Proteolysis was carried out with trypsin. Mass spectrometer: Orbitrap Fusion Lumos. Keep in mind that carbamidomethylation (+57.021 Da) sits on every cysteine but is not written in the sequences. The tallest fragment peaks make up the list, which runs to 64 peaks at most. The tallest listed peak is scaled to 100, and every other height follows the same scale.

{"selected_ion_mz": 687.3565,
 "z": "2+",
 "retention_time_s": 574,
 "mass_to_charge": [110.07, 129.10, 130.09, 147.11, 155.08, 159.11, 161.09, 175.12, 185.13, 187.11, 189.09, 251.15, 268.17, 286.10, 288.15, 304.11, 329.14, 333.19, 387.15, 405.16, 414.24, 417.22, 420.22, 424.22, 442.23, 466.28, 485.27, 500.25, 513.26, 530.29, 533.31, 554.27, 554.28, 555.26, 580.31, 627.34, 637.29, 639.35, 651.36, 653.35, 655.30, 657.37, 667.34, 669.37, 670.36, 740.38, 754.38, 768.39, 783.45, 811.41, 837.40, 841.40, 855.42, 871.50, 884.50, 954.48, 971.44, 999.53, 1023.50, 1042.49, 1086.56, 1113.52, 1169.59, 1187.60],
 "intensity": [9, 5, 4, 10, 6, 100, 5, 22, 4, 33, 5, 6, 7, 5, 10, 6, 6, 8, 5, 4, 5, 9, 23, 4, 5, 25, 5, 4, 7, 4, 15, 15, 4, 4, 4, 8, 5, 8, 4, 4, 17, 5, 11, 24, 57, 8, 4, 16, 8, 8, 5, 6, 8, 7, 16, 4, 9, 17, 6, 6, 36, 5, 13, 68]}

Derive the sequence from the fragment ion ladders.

The precursor appears at m/z 687.3565 with charge 2+; its neutral mass is 1372.698 Da.

y ladder, read from the C-terminal end, beginning with water plus a proton (19.018):
y1 147.11: +128.09 = K
y2 333.19: +186.08 = W
y3 420.22: +87.03 = S
y4 533.31: +113.09 = L/I
y5 670.36: +137.05 = H
y6 783.45: +113.09 = L/I
y7 884.50: +101.05 = T
y8 999.53: +115.03 = D
y9 1086.56: +87.03 = S
y10 1187.60: +101.04 = T
Difference between MH+ and the last y ion: 186.11 = maybe S + V; order not shown

b series read N-terminus first; origin at a proton (1.007):
b2 187.11: +186.10 = maybe S + V; order not shown
b3 288.15: +101.04 = T
b 841.40: +553.25 = a gap that this step does not resolve
b 954.48: +113.08 = L/I
Beyond the last b ion, up to the whole peptide (MH+, less water): 401.22 = a gap that this step does not resolve

Together the steps give [186.10 Da]TSDTLHLSWK, with each open stretch written as its mass. Mass does not tell L from I, so L stands for either.

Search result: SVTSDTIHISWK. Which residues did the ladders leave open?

Gap 186.10 -> SV (186.100)
Whole peptide: calculated 1372.699 Da, measured 1372.698.

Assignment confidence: 99%
Assignments: y(1) 147.11, y(2) 333.19, y(3) 420.22, y(4) 533.31, y(5) 670.36, y(6) 783.45, y(7) 884.50, y(8) 999.53, y(9) 1086.56, y(10) 1187.60, b(2) 187.11, b(3) 288.15, b(8) 841.40, b(9) 954.48, y(1)-H2O 129.10, y(1)-NH3 130.09, y(10)-H2O 1169.59, a(2) 159.11, internal TS-CO 161.09, internal TS 189.09, internal IH 251.15, internal TSD-H2O 286.10, internal TSD 304.11, internal TSDT 405.16, imm(H) 110.07